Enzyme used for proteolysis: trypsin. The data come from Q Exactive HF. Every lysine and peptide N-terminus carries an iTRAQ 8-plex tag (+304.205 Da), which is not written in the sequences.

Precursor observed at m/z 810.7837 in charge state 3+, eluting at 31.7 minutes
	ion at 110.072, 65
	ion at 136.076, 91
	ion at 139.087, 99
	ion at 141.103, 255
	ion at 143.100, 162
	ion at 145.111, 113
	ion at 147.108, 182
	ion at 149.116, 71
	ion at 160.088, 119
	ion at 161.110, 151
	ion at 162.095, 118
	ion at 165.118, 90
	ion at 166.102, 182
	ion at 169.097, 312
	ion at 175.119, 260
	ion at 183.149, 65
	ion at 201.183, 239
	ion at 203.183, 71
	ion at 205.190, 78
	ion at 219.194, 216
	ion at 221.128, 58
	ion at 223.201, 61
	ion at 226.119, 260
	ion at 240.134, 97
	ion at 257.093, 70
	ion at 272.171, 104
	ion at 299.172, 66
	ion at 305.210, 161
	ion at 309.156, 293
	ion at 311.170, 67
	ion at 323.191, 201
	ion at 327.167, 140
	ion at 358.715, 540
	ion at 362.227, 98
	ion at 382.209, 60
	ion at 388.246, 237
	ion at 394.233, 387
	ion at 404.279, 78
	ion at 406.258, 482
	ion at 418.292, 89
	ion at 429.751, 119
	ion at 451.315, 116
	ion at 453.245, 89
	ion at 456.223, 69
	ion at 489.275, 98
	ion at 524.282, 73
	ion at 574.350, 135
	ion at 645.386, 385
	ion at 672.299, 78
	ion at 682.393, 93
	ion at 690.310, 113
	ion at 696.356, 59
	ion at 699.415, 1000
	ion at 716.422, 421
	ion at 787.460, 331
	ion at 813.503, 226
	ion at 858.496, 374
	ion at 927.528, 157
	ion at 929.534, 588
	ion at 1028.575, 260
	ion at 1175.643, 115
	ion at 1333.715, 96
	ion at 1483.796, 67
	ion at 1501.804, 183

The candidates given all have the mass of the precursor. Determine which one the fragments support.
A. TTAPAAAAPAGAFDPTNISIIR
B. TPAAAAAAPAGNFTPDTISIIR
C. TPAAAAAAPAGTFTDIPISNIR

C - TPAAAAAAPAGTFTDIPISNIR.

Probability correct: 99%
Interpreted peaks:
175.119,y1 +R
489.275,y4 +SNI
699.415,y6 +PI
927.528,y8 +DI
1028.575,y9 +T
1175.643,y10 +F
1333.715,y12 +GT
1501.804,y14 +PA
406.258,b1 +T
574.350,b3 +PA
645.386,b4 +A
716.422,b5 +A
787.460,b6 +A
858.496,b7 +A
929.534,b8 +A
682.393,y6-NH3
1483.796,y14-H2O
141.103,int. PA-CO
169.097,int. PA
226.119,int. PAG
240.134,int. PAA
311.170,int. PAAA
327.167,int. PAGT
382.209,int. PAAAA
453.245,int. PAAAAA
305.210,whole tag